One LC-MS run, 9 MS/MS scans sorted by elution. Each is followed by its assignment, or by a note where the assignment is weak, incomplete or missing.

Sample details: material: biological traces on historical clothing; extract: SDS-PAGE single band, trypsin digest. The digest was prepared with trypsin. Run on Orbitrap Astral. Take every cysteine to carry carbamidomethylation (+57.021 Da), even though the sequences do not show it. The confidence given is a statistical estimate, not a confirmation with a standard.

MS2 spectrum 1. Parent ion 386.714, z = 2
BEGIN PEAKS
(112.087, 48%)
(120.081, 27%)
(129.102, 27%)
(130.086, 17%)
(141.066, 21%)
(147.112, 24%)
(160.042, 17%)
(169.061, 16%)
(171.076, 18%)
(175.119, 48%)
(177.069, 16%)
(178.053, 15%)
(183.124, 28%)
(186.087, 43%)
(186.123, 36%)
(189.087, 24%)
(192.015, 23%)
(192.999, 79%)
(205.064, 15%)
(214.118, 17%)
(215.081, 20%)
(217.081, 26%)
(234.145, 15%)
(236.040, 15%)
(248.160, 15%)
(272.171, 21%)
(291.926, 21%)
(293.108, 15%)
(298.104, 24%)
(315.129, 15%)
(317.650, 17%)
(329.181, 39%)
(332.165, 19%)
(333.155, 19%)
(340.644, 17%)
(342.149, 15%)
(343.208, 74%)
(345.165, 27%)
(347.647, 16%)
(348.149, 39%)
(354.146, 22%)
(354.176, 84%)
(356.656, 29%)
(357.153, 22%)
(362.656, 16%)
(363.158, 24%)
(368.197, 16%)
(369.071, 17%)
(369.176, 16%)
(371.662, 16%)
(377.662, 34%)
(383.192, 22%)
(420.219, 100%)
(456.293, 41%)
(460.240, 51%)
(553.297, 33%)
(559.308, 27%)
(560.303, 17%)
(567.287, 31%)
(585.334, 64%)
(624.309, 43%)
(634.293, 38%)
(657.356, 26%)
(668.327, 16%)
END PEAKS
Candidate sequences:
* ANEIAPR isolated at M+2	0.90
PTMs: none; Bonds covered: 5 of 6
Matched peaks: 175.119: y1 | 272.171: y2 | 343.208: y3 | 456.293: y4 | 585.334: y5 | 186.087: b2 | 315.129: b3 | 169.061: b2-NH3 | 298.104: b3-NH3 | 112.087: imm R-NH3

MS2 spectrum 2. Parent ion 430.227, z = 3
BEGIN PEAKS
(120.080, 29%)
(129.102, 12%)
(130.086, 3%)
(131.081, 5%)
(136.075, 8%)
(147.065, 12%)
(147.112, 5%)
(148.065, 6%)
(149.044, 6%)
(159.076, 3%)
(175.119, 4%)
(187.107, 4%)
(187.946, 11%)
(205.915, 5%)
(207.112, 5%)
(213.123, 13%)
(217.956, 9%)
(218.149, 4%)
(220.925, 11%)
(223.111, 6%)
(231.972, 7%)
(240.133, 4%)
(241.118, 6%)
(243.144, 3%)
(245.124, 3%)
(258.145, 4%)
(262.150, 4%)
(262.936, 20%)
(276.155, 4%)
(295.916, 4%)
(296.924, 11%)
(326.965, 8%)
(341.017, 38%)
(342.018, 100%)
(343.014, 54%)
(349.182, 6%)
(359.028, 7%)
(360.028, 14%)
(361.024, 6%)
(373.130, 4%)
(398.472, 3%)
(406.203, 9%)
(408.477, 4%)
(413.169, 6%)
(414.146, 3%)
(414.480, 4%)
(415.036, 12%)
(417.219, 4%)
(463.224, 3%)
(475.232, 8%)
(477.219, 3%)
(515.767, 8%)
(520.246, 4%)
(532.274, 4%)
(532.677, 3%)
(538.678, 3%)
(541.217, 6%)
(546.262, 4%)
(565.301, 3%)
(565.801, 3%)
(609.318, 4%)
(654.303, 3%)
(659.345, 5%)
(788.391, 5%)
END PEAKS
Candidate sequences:
* ASVNKELENQR isolated at M+1	0.90
PTMs: none; Bonds covered: 7 of 10
Matched peaks: 175.119: y1 | 417.219: y3 | 546.262: y4 | 659.345: y5 | 788.391: y6 | 515.767: y8++ | 565.301: y9++ | 159.076: b2 | 258.145: b3 | 240.133: b3-H2O | 131.081: a2 | 565.801: y9++ iso1

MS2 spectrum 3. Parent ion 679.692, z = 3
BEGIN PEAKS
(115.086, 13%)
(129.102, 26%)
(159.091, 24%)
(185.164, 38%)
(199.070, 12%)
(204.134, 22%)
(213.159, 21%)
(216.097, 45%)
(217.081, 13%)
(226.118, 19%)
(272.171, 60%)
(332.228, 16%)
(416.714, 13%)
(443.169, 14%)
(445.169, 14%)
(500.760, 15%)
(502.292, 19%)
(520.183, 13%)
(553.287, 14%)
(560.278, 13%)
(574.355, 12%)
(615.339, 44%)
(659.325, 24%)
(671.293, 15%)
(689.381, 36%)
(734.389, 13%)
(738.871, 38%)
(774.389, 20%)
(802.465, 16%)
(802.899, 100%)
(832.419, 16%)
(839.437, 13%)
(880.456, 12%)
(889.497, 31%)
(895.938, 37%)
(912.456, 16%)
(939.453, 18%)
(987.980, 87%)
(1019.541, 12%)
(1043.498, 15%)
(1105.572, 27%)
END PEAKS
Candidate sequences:
* LVM[Oxidation]KDGTAVSESLDELKGK isolated at M+1	0.99
PTMs: oxidation on M3; Bonds covered: 9 of 18
Matched peaks: 204.134: y2 | 332.228: y3 | 574.355: y5 | 689.381: y6 | 802.465: y7 | 889.497: y8 | 1105.572: y10 | 553.287: y10++ | 912.456: y17++ | 213.159: b2 | 832.419: b8 | 416.714: b8++ | 129.102: y1-H2O | 880.456: y17-CH4SO++ | 500.760: b10-H2O++ | 185.164: a2

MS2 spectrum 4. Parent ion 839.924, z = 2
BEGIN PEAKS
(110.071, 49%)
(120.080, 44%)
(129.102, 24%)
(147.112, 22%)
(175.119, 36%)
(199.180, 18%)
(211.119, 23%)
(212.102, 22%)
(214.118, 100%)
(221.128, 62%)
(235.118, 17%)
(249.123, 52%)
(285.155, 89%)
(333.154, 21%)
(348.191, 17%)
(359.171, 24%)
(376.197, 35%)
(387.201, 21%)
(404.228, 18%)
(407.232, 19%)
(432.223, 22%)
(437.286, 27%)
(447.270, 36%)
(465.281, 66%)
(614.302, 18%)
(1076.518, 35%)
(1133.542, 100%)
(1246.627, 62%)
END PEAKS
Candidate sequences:
* VNAFLGTDLENTLDR isolated at M+1	0.90
PTMs: none; Bonds covered: 6 of 14
Matched peaks: 175.119: y1 | 1076.518: y9 | 1133.542: y10 | 1246.627: y11 | 214.118: b2 | 285.155: b3 | 432.223: b4 | 404.228: a4 | 333.154: int. NAF | 120.080: imm F

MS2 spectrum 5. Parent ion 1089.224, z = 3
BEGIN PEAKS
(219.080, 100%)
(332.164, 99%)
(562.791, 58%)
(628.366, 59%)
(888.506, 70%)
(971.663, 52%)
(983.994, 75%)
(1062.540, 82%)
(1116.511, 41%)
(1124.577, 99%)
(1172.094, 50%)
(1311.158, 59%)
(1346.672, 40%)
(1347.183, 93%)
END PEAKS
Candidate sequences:
* AM[Oxidation]LLQAGAEQLGVPVDELSTTPGNVVHTTSGR isolated at M+1	0.60
Matched peaks: 1124.577: y11 | 562.791: y11++ | 983.994: y19++ | 1311.158: y26++ | 1346.672: y27++ | 219.080: b2 | 332.164: b3 | 1347.183: y27++ iso1

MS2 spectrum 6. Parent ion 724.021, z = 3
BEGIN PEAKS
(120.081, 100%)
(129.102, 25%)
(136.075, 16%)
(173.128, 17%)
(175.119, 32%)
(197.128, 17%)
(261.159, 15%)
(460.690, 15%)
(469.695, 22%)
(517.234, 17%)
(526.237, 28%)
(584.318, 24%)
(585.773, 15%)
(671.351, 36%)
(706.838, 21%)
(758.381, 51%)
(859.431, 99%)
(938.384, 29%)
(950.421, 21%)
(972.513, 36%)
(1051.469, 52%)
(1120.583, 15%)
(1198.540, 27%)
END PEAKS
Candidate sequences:
* TPEGEHSEALFLTSSYVFR	0.85
PTMs: none; Bonds covered: 8 of 18
Matched peaks: 175.119: y1 | 584.318: y4 | 671.351: y5 | 758.381: y6 | 859.431: y7 | 972.513: y8 | 938.384: b9 | 469.695: b9++ | 1051.469: b10 | 526.237: b10++ | 1198.540: b11 | 706.838: b13++ | 460.690: b9-H2O++ | 517.234: b10-H2O++ | 261.159: int. LF | 120.081: imm F | 136.075: imm Y

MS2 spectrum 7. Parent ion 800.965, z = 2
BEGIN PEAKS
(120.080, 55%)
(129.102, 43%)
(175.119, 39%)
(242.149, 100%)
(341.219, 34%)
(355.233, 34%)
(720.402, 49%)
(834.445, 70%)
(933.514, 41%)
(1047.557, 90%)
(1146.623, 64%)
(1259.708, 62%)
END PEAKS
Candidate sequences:
* AGLVLVNVNPLYTAR isolated at M+1	0.99
PTMs: none; Bonds covered: 8 of 14
Matched peaks: 175.119: y1 | 720.402: y6 | 834.445: y7 | 933.514: y8 | 1047.557: y9 | 1146.623: y10 | 1259.708: y11 | 242.149: b3 | 341.219: b4

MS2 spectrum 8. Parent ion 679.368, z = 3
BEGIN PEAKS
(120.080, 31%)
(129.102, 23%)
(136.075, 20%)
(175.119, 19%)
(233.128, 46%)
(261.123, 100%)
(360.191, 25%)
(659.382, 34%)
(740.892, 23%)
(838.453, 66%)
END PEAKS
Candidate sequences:
* PYVPVTELSQYVGKELGR isolated at M+1	0.60
Matched peaks: 175.119: y1 | 659.382: y6 | 838.453: y15++ | 261.123: b2 | 360.191: b3 | 233.128: a2 | 136.075: imm Y

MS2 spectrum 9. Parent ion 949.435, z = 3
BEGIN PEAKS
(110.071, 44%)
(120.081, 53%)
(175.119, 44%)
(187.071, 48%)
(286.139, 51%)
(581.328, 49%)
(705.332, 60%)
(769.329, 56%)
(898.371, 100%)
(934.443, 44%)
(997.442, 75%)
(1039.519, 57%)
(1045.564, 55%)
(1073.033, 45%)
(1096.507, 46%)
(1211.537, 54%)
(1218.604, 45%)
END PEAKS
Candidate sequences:
* EGVITVEEGSGFEDALDVVEGM[Oxidation]QFDR isolated at M+2	0.90
PTMs: oxidation on M22; Bonds covered: 8 of 25
Matched peaks: 175.119: y1 | 769.329: y6 | 898.371: y7 | 997.442: y8 | 1096.507: y9 | 1211.537: y10 | 187.071: b2 | 286.139: b3 | 705.332: y6-CH4SO | 581.328: b6-H2O | 120.081: imm F